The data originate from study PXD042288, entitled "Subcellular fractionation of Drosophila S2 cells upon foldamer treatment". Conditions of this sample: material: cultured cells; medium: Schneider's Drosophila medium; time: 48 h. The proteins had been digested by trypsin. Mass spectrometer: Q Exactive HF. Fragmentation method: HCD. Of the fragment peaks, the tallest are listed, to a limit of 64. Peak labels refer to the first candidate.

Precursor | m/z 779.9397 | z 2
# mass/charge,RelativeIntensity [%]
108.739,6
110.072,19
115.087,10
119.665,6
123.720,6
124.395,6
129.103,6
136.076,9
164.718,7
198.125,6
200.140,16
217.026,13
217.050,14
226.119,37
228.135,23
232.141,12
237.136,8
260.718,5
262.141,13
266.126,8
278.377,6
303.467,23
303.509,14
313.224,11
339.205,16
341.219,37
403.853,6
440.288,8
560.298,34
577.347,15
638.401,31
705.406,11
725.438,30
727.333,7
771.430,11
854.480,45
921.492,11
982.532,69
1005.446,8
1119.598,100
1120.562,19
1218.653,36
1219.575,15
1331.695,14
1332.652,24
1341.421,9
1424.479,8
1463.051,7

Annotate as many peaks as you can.
232.141  y2
638.401  y6
725.438  y7
854.480  y8
982.532  y9
1119.598  y10
560.298  y10^2
1218.653  y11
228.135  b2
341.219  b3
440.288  b4
577.347  b5
705.406  b6
200.140  a2
313.224  a3
771.430  precursor-17^2
237.136  int(VH)
266.126  int(HQ)
110.072  immonium H

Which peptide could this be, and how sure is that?
NLLVHQESPPLVGR
Estimated probability: 0.99

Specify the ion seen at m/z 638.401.
The peak at m/z 638.401 is y6: the last 6 residues (PPLVGR), charge 1+.

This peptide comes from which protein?
Importin-9 (Ipo9, Q9VGP4), residues 473 to 486.

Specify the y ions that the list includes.
y2, y6, y7, y8, y9, y10 and y11.

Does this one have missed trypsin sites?
None present.